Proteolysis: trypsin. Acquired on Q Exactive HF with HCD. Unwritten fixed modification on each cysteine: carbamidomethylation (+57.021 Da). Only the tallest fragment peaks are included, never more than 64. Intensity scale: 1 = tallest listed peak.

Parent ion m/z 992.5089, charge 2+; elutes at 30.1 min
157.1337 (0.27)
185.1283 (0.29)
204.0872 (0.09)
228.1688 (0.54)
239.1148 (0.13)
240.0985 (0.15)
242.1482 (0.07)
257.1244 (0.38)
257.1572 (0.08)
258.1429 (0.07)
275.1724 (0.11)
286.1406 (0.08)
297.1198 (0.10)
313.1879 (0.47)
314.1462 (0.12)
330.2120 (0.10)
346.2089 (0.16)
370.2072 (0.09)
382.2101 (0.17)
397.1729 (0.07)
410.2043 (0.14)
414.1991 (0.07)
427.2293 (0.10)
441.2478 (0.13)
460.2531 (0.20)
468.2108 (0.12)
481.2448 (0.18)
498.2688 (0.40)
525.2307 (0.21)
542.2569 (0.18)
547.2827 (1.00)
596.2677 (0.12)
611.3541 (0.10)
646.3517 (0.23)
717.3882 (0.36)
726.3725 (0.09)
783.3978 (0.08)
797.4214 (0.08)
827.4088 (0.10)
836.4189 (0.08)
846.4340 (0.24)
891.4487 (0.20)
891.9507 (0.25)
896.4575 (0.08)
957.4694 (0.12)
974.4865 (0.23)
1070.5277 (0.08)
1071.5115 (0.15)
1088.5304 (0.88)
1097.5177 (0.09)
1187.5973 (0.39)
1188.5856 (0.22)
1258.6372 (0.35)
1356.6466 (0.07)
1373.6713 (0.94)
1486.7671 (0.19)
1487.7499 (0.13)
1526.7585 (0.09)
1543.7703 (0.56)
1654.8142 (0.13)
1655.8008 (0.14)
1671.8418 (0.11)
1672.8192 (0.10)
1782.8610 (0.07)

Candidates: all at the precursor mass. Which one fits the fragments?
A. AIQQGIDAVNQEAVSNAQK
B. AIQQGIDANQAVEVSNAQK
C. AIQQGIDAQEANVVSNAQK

The peptide is AIQQGIDAVNQEAVSNAQK (A). For the b and y ions, the match counts are 23 for A, 19 for B and 19 for C.

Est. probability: 0.99
Fragment annotation: 157.1337 = a2; 185.1283 = b2; 242.1482 = internal IQ; 257.1244 = internal QQ; 258.1429 = y2-NH3; 275.1724 = y2; 286.1406 = internal GID; 313.1879 = b3; 314.1462 = internal QQG; 346.2089 = y3; 370.2072 = internal IQQ; 414.1991 = internal QGID; 427.2293 = internal IQQG; 441.2478 = b4; 460.2531 = y4; 481.2448 = b5-NH3; 498.2688 = b5; 547.2827 = y5; 611.3541 = b6; 646.3517 = y6; 717.3882 = y7; 726.3725 = b7; 797.4214 = b8; 827.4088 = y16-H2O²⁺; 836.4189 = y16²⁺; 846.4340 = y8; 891.4487 = y17-H2O²⁺; 891.9507 = y17-H2O²⁺ iso1; 957.4694 = y9-NH3; 974.4865 = y9; 1070.5277 = y10-H2O; 1071.5115 = y10-NH3; 1088.5304 = y10; 1187.5973 = y11; 1258.6372 = y12; 1356.6466 = y13-NH3; 1373.6713 = y13; 1486.7671 = y14; 1526.7585 = y15-NH3; 1543.7703 = y15; 1654.8142 = y16-NH3; 1671.8418 = y16; 1782.8610 = y17-NH3